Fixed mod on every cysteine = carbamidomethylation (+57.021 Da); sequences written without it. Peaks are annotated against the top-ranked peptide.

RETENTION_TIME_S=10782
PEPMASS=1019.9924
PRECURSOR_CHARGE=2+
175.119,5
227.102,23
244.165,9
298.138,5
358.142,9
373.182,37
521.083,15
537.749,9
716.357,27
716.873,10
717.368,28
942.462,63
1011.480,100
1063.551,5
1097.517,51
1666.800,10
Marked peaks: y1 +R = 175.119, y9 = 1097.517, y14 = 1666.800, b3 +RTD = 373.182, b8 = 942.462, p-NH3^2 = 1011.480
Candidate peptides:
- RTDVQNIDLMNLSGFCR: toss-up, 60%
- anything else: toss-up, 40%
Measured neutral mass: 2037.970 Da

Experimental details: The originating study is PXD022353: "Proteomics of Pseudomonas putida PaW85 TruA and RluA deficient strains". The analysed material came from Pseudomonas putida KT2440. Recorded for this sample: strain: PaW85 (KT2440 isogenic); material: whole cells; genotype: truA deletion; medium: M9 glucose + casamino acids; time: mid-log phase. Digestion enzyme: trypsin. Recorded on LTQ Orbitrap XL.